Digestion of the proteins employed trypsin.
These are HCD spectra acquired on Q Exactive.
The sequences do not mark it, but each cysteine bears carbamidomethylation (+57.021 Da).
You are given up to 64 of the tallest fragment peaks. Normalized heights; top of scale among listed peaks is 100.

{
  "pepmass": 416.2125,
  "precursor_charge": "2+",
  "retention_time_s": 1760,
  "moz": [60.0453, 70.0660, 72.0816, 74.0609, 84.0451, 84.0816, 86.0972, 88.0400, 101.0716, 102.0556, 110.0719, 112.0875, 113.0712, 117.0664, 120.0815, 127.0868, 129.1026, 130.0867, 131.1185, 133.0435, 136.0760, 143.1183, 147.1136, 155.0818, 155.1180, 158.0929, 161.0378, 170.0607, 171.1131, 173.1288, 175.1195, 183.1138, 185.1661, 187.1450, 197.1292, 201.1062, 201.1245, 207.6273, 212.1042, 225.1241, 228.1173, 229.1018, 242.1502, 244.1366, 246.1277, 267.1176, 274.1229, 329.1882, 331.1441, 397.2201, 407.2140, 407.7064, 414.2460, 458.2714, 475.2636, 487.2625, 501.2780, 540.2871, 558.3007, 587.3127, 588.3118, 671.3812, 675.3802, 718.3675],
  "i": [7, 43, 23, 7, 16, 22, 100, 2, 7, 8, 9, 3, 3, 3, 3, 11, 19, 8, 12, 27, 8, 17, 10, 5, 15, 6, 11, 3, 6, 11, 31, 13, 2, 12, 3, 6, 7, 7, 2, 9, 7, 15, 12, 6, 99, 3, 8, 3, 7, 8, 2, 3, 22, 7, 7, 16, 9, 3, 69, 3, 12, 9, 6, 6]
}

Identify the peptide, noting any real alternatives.
  CLGSPAAR | 99%

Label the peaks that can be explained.
- 60.05: imm. S
- 70.07: imm. P
- 86.10: imm. L/I
- 112.09: imm. R-NH3
- 133.04: a1
- 143.12: int LG-CO
- 158.09: y1-NH3
- 171.11: int LG
- 175.12: y1
- 207.63: y4^2
- 246.13: a2
- 274.12: b2
- 331.14: b3
- 397.22: y4-NH3
- 414.25: y4
- 501.28: y5
- 540.29: y6-H2O
- 558.30: y6
- 671.38: y7

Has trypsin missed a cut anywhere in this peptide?
None.